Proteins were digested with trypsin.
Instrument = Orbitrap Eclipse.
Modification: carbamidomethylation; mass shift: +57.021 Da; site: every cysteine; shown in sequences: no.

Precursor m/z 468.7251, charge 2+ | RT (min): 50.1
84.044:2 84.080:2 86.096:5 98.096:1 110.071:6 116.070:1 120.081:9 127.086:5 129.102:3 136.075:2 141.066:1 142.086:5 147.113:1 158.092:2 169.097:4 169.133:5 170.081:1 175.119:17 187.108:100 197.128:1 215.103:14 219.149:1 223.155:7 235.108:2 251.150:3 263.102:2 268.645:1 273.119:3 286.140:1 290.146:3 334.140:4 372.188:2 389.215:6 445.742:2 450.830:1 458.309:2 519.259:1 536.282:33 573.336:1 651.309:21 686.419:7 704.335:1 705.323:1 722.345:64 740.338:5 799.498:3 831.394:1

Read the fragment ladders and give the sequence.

With a charge of 2+, the precursor at m/z 468.7251 amounts to 935.436 Da as a neutral molecule.

y series, reading in from the C-terminus, initial value water plus a proton (19.018):
y1 175.119: +156.101 = R
y2 290.146: +115.027 = D
y3 389.215: +99.069 = V
y4 536.282: +147.067 = F
y5 651.309: +115.027 = D
y6 722.345: +71.036 = A
From: last y ion; to: whole peptide (MH+); difference: 214.10 = a gap (could be D + V, in either order)

Start at 1.007 (a proton) and follow the b series from the N-terminus:
b2 215.103: +214.096 = a gap (could be D + V, in either order)
b3 286.140: +71.037 = A

Sequence with mass gaps: <214.096>ADFVDR.

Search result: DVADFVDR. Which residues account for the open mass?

DV accounts for the 214.096 gap (calc. 214.095).
The peptide's calculated mass is 935.435 Da.

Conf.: high
Interpreted peaks: {"175.119": "y1", "290.146": "y2", "389.215": "y3", "536.282": "y4", "268.645": "y4++", "651.309": "y5", "722.345": "y6", "215.103": "b2", "286.140": "b3", "158.092": "y1-NH3", "273.119": "y2-NH3", "372.188": "y3-NH3", "519.259": "y4-NH3", "704.335": "y6-H2O", "705.323": "y6-NH3", "187.108": "a2", "235.108": "int DF-CO", "263.102": "int DF", "334.140": "int ADF", "120.081": "F immonium"}